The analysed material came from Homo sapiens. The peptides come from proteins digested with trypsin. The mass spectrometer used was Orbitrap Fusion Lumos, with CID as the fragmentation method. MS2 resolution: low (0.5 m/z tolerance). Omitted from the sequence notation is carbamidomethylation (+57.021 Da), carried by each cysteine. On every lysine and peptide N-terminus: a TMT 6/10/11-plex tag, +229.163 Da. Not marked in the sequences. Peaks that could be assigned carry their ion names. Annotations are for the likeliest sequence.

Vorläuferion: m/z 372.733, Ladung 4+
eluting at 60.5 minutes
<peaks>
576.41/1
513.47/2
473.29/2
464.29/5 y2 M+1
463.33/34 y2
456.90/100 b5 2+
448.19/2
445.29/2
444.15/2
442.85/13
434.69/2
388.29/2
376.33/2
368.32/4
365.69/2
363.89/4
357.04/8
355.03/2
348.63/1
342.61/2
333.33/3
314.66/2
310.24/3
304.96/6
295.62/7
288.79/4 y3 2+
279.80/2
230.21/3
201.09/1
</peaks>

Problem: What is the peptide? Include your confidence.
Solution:
1. RLEFHISK - very high

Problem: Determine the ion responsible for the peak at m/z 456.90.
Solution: Assignment for m/z 456.90: b5 2+, i.e. the first 5 residues (RLEFH), charge 2+.

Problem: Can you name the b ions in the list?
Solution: b5.

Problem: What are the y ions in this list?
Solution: y2 and y3.

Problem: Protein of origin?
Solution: Rho family-interacting cell polarization regulator 2 (RIPOR2, Q9Y4F9), residues 131 to 138.